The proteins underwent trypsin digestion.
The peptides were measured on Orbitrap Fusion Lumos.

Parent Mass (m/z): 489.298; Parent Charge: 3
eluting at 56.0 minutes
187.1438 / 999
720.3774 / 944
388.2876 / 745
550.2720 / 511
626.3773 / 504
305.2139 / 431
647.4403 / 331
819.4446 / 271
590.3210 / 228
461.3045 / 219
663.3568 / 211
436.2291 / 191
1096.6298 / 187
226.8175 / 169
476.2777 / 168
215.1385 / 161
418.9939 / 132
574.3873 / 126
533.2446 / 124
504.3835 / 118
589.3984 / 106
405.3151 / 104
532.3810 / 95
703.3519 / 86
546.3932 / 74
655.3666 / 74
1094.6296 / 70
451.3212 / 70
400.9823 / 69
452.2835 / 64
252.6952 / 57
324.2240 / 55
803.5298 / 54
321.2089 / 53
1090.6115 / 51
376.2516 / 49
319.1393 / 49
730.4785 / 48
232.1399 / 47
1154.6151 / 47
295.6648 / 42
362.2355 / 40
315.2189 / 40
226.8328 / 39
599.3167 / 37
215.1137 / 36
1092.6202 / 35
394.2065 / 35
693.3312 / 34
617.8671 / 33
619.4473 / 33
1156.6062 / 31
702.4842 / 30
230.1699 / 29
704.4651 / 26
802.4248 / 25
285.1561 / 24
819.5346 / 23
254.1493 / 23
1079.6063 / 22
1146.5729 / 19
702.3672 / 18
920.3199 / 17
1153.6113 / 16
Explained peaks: a2 at 187.1438, y7 at 720.3774, y5 at 550.2720, y9++ at 626.3773, intact tag at 305.2139, b3 at 647.4403, y8 at 819.4446, y6 at 663.3568, y4 at 436.2291, b2 at 215.1385, y5-NH3 at 533.2446, internal K[+304.2071]VG at 589.3984, y7-NH3 at 703.3519, internal IK[+304.2071] at 546.3932, b3++ at 324.2240, b5 at 803.5298, internal NGF at 319.1393, y2 at 232.1399, b3-H2O++ at 315.2189, y2-NH3 at 215.1137, a3 at 619.4473, internal IK[+304.2071]VG at 702.4842, y8-NH3 at 802.4248, internal GIN at 285.1561
Interpretation: TIK[+304.2071]VGINGFGR - 0.99
PTMs: a TMTpro tag on K3 | Elemental formula: C60[13C]7H113N17[15N]2O17 | Calculated monoisotopic mass: 1464.8737 Da | Share of listed intensity explained: 61% | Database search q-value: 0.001 | Order taken from the database: T1-I2, G8-F9, G10-R11